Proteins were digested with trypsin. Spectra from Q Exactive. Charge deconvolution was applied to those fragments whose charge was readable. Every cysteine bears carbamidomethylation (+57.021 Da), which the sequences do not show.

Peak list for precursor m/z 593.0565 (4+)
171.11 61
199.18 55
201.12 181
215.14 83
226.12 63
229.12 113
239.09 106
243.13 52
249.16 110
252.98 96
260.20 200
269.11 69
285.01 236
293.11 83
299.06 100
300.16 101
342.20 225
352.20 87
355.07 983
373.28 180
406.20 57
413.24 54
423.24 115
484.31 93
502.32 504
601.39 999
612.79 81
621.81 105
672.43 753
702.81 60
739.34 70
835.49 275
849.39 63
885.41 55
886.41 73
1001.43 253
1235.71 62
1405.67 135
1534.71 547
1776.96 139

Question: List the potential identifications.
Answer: ITHASDNFDKLYEYAVELIK
Estimated probability: 0.99

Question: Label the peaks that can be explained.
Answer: 260.20 [y2], 373.28 [y3], 502.32 [y4], 601.39 [y5], 672.43 [y6], 835.49 [y7], 215.14 [b2], 352.20 [b3], 423.24 [b4], 739.34 [b7], 886.41 [b8], 1001.43 [b9], 621.81 [b11(2+)], 1405.67 [b12], 1534.71 [b13], 849.39 [b14(2+)], 484.31 [y4-18], 171.11 [internal AV], 201.12 [internal VE-28], 229.12 [internal VE], 243.13 [internal EL], 293.11 [internal YE], 300.16 [internal AVE], 342.20 [internal VEL], 413.24 [internal AVEL]

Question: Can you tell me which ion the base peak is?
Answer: The peak at m/z 601.39 is assigned to y5, which represents the last 5 residues (VELIK), charge 1+.